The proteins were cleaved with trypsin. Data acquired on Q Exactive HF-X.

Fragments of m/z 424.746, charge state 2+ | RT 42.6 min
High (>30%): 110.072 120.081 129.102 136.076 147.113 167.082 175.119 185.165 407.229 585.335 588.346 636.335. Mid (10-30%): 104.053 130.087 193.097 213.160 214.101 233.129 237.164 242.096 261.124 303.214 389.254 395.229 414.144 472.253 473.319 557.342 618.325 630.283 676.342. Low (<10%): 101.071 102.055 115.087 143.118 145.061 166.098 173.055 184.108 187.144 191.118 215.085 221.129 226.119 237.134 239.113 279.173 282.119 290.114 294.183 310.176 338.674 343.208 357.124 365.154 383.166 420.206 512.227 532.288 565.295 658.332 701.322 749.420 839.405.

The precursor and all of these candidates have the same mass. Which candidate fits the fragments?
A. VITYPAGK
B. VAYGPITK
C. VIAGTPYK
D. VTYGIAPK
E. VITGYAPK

Option C. b and y ions matched to peaks: 4 for A, 2 for B, 7 for C, 2 for D and 4 for E.

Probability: 0.99
Fragment assignments: 129.10 y1-H2O, 130.09 y1-NH3, 136.08 imm. Y, 147.11 y1, 185.17 a2, 213.16 b2, 310.18 y2, 407.23 y3, 565.30 y5, 618.33 y6-H2O, 636.34 y6, 749.42 y7